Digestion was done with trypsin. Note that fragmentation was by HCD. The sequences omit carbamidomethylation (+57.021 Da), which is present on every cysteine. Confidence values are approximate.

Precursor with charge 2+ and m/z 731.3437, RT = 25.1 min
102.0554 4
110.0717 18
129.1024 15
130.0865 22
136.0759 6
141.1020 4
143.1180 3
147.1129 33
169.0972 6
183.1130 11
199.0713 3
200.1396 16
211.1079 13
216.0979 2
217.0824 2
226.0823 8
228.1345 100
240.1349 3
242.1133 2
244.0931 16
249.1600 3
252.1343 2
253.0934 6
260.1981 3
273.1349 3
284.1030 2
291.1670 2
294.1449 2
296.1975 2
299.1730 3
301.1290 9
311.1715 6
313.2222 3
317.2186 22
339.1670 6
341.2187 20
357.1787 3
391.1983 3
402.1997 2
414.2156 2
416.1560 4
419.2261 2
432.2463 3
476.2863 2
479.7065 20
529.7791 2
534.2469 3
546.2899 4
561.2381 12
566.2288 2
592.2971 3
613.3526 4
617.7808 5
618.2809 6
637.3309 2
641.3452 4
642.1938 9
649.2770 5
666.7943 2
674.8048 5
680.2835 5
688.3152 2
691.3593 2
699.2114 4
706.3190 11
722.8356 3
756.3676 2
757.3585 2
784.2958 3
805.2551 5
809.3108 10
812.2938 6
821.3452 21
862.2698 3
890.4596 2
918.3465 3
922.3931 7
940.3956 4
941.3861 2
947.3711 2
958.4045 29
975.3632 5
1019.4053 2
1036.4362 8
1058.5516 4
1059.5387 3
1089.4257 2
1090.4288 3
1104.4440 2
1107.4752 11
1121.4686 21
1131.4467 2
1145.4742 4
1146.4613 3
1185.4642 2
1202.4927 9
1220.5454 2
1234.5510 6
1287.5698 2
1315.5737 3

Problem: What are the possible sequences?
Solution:
1. LNIYHDCNDGIK (prob. 0.99)

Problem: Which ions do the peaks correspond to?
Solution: {"110.0717": "imm. H", "129.1024": "y1-H2O", "130.0865": "y1-NH3", "136.0759": "imm. Y", "147.1129": "y1", "200.1396": "a2", "211.1079": "b2-NH3", "228.1345": "b2", "253.0934": "internal-HD", "260.1981": "y2", "273.1349": "internal-YH-CO", "301.1290": "internal-YH", "313.2222": "a3", "317.2186": "y3", "341.2187": "b3", "391.1983": "internal-NIY", "414.2156": "internal-IYH", "416.1560": "internal-YHD", "432.2463": "y4", "479.7065": "y8++", "546.2899": "y5", "561.2381": "y9++", "617.7808": "y10++", "618.2809": "y10++ 13C", "641.3452": "b5", "674.8048": "y11++", "688.3152": "y6-H2O", "706.3190": "y6", "722.8356": "precursor-NH3++", "756.3676": "b6", "821.3452": "y7", "940.3956": "y8-H2O", "941.3861": "y8-NH3", "958.4045": "y8", "1104.4440": "y9-NH3", "1121.4686": "y9", "1145.4742": "b9", "1185.4642": "b10-NH3", "1202.4927": "b10", "1234.5510": "y10", "1315.5737": "b11"}

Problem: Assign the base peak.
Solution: m/z 228.1345 represents b2, namely the first 2 residues (LN), charge 1+.